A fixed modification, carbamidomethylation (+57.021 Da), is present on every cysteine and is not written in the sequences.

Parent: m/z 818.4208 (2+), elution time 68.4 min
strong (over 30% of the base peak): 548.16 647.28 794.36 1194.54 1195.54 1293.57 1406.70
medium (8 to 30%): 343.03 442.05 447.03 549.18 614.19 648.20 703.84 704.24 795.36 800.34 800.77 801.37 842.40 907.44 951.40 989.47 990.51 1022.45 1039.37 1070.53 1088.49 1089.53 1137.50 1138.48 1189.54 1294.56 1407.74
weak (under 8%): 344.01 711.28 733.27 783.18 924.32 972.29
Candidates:
  TQLVGDDLFVTNSAR	99%
Modifications: none
Monoisotopic mass: 1634.8264 Da
Precursor error: +0.4 ppm
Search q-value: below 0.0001
Measured neutral mass: 1634.827 Da
What each peak is: 343.03 [b3], 447.03 [y4], 548.16 [y5], 549.18 [y5 iso1], 614.19 [b6], 647.28 [y6], 648.20 [y6 iso1], 703.84 [y13^2], 711.28 [b7-H2O], 794.36 [y7], 795.36 [y7 iso1], 842.40 [b8], 907.44 [y8], 972.29 [b9-NH3], 989.47 [b9], 990.51 [b9 iso1], 1022.45 [y9], 1070.53 [b10-H2O], 1088.49 [b10], 1089.53 [b10 iso1], 1137.50 [y10], 1138.48 [y10 iso1], 1189.54 [b11], 1194.54 [y11], 1195.54 [y11 iso1], 1293.57 [y12], 1294.56 [y12 iso1], 1406.70 [y13], 1407.74 [y13 iso1]

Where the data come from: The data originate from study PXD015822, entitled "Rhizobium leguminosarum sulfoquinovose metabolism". Sample species: Rhizobium cf. leguminosarum. Experimental condition: material: whole cell lysate; treatment: sulfoquinovose. The protease used was trypsin. MS instrument: LTQ Orbitrap Elite | fragmentation: CID. Fragment m/z values are accurate only to about 0.5.